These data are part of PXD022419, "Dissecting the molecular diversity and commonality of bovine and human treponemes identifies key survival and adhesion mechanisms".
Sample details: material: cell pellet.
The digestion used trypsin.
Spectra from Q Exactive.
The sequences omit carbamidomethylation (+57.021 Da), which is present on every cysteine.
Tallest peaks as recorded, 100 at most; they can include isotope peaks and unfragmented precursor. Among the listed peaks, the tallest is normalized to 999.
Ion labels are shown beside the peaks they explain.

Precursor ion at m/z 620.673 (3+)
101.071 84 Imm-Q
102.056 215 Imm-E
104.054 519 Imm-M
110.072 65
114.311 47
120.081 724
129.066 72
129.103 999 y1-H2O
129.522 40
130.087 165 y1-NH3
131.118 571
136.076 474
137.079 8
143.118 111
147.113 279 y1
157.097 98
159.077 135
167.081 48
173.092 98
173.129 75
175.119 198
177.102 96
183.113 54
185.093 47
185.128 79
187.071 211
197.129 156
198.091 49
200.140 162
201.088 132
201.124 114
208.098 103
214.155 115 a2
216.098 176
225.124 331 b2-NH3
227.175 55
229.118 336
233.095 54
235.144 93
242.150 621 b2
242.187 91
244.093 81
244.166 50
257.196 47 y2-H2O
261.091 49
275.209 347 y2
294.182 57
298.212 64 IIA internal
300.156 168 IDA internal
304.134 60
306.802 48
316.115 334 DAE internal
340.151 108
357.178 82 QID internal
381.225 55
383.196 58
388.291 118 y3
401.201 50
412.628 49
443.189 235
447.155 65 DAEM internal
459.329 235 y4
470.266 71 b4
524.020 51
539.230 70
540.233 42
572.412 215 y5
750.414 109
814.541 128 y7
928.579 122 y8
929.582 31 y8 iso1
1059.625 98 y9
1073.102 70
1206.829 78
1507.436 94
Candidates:
#1 LQIDAEMMNEIIAIKK	99%
Modified residues: none | Monoisotopic mass: 1858.9896 Da | Backbone bonds with an ion: 10 of 15 | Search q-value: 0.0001 | Source protein: Signal recognition particle protein (ffh, A0A0B7GUU0) | Residues the ladder does not order: L1-Q2, I3-D4, A5-M7, E10-I11